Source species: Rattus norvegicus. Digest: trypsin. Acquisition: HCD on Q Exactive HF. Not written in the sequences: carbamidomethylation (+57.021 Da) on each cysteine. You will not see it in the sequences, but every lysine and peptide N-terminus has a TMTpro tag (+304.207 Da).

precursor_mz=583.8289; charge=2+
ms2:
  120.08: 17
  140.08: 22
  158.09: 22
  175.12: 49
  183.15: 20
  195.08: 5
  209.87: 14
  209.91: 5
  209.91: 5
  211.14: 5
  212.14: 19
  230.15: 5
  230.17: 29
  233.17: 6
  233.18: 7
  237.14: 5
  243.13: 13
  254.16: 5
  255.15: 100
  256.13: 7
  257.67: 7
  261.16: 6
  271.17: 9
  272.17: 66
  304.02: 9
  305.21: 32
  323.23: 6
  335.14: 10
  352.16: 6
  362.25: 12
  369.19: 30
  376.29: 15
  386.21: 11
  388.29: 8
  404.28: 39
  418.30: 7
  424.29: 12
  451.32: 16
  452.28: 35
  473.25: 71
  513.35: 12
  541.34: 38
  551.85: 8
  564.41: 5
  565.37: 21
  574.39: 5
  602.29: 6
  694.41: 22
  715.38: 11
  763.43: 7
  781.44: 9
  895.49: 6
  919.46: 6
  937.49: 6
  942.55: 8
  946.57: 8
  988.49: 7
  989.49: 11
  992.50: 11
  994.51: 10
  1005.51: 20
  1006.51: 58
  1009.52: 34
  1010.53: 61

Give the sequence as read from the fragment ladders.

A precursor at m/z 583.8289 with charge 2+ means a neutral mass of 1165.643 Da.

y ladder from the C-terminus, baseline water + proton = 19.018:
y1 175.12: +156.10 = R
y2 272.17: +97.05 = P
y3 386.21: +114.04 = N
y4 473.25: +87.04 = S
y5 602.29: +129.04 = E
y6 715.38: +113.09 = L/I
Last y ion to whole peptide (MH+): 451.27 = F with the terminal +304.21

b ladder as read from the N-terminus, with a proton (1.007) as the base:
b1 452.28: +451.27 = F with the terminal +304.21
b2 565.37: +113.09 = L/I
b3 694.41: +129.04 = E
b4 781.44: +87.03 = S
b5 895.49: +114.05 = N
(MH+ - H2O) less the final b ion: 253.15 = a gap that fits P + R (order open)

The matching sequence is FLESNPR, which has a calculated mass of 1165.642 Da. Telling L from I takes more than these masses.

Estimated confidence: firm
What each peak is: F immonium (120.08), y1-NH3+ (158.09), y1+ (175.12), int. LE (243.13), y2-H2O+ (254.16), y2-NH3+ (255.15), y2+ (272.17), whole tag (305.21), y3-NH3+ (369.19), y3+ (386.21), a1+ (424.29), b1+ (452.28), y4+ (473.25), b2+ (565.37), y5+ (602.29), b3+ (694.41), y6+ (715.38), b4-H2O+ (763.43), b4+ (781.44), b5+ (895.49)